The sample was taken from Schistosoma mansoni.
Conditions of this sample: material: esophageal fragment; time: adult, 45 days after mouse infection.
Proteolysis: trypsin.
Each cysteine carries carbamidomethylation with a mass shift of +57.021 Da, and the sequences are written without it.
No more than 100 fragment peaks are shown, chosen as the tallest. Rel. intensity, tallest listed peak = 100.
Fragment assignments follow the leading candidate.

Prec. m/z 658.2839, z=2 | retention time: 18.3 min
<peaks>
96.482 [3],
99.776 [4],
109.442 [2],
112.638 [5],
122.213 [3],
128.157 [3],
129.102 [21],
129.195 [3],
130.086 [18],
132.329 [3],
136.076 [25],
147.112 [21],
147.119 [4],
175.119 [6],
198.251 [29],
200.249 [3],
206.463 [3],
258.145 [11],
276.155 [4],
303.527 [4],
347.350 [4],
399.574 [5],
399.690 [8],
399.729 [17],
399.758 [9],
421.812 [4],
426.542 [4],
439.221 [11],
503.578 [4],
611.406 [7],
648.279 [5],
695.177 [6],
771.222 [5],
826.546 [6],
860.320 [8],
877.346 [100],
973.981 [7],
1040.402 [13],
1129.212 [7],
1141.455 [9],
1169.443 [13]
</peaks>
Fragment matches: 129.102 [y1-H2O], 130.086 [y1-NH3], 136.076 [imm Y], 147.112 [y1], 258.145 [y2-H2O], 276.155 [y2], 439.221 [y3], 648.279 [b6], 860.320 [b8-NH3], 877.346 [b8], 1040.402 [b9], 1141.455 [y10-H2O], 1169.443 [b10]
Sequence: RSGMSENDYEK - fairly high, 90%
Mods: none; Explained intensity: 61%; Backbone bonds with an ion: 4 of 10; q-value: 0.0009; Order not fixed by the main ion series: R1-E6, N7-D8